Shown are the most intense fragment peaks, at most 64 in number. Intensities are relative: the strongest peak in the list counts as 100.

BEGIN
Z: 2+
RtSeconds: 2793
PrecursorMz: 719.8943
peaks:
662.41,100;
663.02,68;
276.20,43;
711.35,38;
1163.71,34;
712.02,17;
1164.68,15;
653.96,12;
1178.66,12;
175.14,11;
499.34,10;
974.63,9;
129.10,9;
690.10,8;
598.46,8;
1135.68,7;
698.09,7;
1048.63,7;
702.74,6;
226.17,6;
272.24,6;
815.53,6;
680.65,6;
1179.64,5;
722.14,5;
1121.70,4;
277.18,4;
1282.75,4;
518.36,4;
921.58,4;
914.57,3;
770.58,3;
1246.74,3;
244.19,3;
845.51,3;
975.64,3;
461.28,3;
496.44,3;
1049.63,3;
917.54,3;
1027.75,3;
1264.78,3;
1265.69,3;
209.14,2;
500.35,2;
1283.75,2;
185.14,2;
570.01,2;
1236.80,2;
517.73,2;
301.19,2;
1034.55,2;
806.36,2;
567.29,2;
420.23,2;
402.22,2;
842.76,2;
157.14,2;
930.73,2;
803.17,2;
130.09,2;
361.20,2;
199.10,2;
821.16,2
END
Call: DKGFGFIRLETR, near certain, 99%
Calculated mass: 1437.7728 Da; Cleavages seen: 8 of 11; Protein: Non-POU domain-containing octamer-binding protein (NONO, Q15233); Species: Homo sapiens; Order taken from the database: G5-R8
Fragment matches: 662.41 is y11++; 276.20 is y2+; 711.35 is precursor-H2O++; 1163.71 is b10+; 1164.68 is b10+ 13C; 1178.66 is y10-NH3+; 175.14 is y1+; 974.63 is y8-NH3+; 598.46 is y10++; 1135.68 is a10+; 226.17 is b2-H2O+; 1179.64 is y10-NH3+ 13C; 1121.70 is y9-NH3+; 518.36 is y4+; 921.58 is b8+; 770.58 is y6-NH3+; 1246.74 is b11-H2O+; 244.19 is b2+; 975.64 is y8-NH3+ 13C; 496.44 is y8++; 917.54 is y7-NH3+; 1264.78 is b11+; 1265.69 is b11+ 13C; 570.01 is y9++; 301.19 is b3+; 1034.55 is b9+; 157.14 is y1-H2O+

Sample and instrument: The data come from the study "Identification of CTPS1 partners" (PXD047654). This sample is of Homo sapiens origin. Enzyme used for proteolysis: trypsin. Spectra were recorded on Orbitrap Fusion using HCD fragmentation. Fragments were measured at unit resolution, so match them within 0.5 m/z.